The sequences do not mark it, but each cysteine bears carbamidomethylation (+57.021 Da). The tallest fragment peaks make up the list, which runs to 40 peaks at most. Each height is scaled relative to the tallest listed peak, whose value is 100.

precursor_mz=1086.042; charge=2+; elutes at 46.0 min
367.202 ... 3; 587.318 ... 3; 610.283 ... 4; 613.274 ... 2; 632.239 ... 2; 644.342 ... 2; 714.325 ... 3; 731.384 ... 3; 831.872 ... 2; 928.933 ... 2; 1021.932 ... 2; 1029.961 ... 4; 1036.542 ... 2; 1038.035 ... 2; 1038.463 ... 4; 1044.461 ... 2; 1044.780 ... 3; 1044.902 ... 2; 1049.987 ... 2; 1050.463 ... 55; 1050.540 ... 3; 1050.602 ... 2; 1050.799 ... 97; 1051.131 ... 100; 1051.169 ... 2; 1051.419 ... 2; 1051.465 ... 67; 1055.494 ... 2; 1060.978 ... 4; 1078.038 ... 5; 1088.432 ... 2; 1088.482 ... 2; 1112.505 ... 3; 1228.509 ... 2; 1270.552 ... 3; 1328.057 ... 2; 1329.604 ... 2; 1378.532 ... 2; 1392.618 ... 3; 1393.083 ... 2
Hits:
1) LEGTPDTPACVVSLSGNQAVR | 0.75
Marked peaks:
y5 587.318
b6 613.274
y6 644.342
b7 714.325
y7 731.384

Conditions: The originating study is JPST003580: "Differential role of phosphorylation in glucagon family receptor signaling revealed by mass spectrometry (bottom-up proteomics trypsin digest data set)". The sample analysed here came from Homo sapiens. Sample details: strain: FreeStyle 293-F; material: cells; treatment: vehicle (DMSO); time: 10 min. The proteins were cleaved with trypsin.